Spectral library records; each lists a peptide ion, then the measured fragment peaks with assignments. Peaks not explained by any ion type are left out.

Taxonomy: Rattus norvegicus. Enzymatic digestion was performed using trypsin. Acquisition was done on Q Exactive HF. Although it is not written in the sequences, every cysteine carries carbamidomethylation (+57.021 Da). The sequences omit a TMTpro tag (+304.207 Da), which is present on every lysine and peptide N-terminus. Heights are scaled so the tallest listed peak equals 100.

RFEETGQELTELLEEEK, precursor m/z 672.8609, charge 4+
213.087	3	internal ET-H2O
215.139	3	internal LT
231.098	4	internal ET
241.082	4	internal EE-H2O
243.134	4	internal EL
259.092	2	internal EE
305.214	2	tag ion
451.320	21	y_1
562.352	6	y_2-H2O
580.362	17	y_2
691.395	4	y_3-H2O
709.405	16	y_3
820.437	5	y_4-H2O
838.447	15	y_4
951.532	4	y_5
967.516	2	b_5
1024.538	3	b_6
1124.601	2	a_7
1152.597	15	b_7
1253.645	6	a_8
1281.640	53	b_8
1366.730	3	a_9
1394.724	31	b_9
1467.777	2	a_10
1477.761	38	b_10-H2O
1495.771	30	b_10
1596.819	11	a_11
1606.802	29	b_11-H2O
1624.813	100	b_11
1709.902	5	a_12
1719.885	2	b_12-H2O
1737.897	25	b_12
1850.981	2	b_13
Probability correct: 99%

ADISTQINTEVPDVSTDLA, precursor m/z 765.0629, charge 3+
198.087	11	internal NT-H2O
201.123	15	internal IS
203.139	15	y_2
213.087	46	internal PD
216.098	16	internal NT
230.113	11	internal TQ
286.103	11	internal STD-H2O
304.114	11	internal STD
312.156	33	internal VPD
399.188	15	internal PDVS
491.279	48	b_2
604.363	55	b_3
615.263	37	internal PDVSTD
673.384	30	b_4-H2O
691.395	57	b_4
774.432	42	b_5-H2O
792.442	34	b_5
892.507	10	a_6
902.490	32	b_6-H2O
920.501	100	b_6
1033.585	63	b_7
1147.628	14	b_8
1230.664	26	b_9-H2O
1248.676	20	b_9
1359.702	30	b_10-H2O
1377.719	15	b_10
1476.788	10	b_11
Probability correct: 99%

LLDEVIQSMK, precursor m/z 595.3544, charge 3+
198.087	3	internal QS-H2O
216.098	2	internal QS
229.118	1	internal LD
242.150	5	internal IQ
245.077	4	internal DE
305.215	4	tag ion
390.304	2	a_1
418.299	12	b_1
451.320	35	y_1
531.383	10	b_2
582.361	21	y_2
646.410	27	b_3
651.382	2	y_3-H2O
669.393	38	y_3
747.458	9	a_4
775.452	100	b_4
779.441	10	y_4-H2O
780.425	11	y_4-NH3
797.451	14	y_4
846.525	10	a_5
874.520	65	b_5
910.535	2	y_5
987.605	12	b_6
Probability correct: 99%

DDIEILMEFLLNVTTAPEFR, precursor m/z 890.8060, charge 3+
120.081	16	imm(F)
175.119	7	y_1
217.137	2	internal LM-CO
227.103	3	internal PE
245.132	3	internal LM
261.090	10	internal ME
322.188	12	y_2
374.174	6	internal LME
408.159	3	internal MEF
531.257	10	y_4-NH3
535.269	5	b_2
548.283	25	y_4
602.291	2	y_5-NH3
619.320	9	y_5
648.353	6	b_3
720.369	11	y_6
777.395	61	b_4
821.415	38	y_7
920.483	12	y_8
1003.563	100	b_6
1017.500	5	y_9-NH3
1034.527	35	y_9
1130.583	4	y_10-NH3
1134.603	28	b_7
1147.611	26	y_10
1260.697	9	y_11
1263.646	33	b_8
1407.762	6	y_12
1410.716	10	b_9
1536.803	4	y_13
1667.849	2	y_14
1849.999	3	b_13
Probability correct: 99%

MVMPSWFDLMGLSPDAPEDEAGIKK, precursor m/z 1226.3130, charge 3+
120.081	5	imm(F)
159.092	15	imm(W)
305.214	7	tag ion
436.255	22	b_1
451.320	13	y_1
535.323	37	b_2
633.267	30	internal PSWFD
638.369	6	a_3
666.364	100	b_3
746.350	6	internal PSWFDL
832.438	10	b_5-H2O
850.448	32	b_5
883.622	23	y_2
996.707	6	y_3
1008.532	10	a_6
1018.516	21	b_6-H2O
1036.527	25	b_6
1053.727	24	y_4
1124.765	17	y_5
1183.596	16	b_7
1253.807	24	y_6
1298.623	50	b_8
1368.834	11	y_7
1411.707	24	b_9
1542.748	13	b_10
1594.929	67	y_9
1599.769	17	b_11
1665.968	40	y_10
1712.854	9	b_12
1799.886	7	b_13
1878.046	58	y_12
1965.078	26	y_13
2135.184	7	y_15
Probability correct: 99%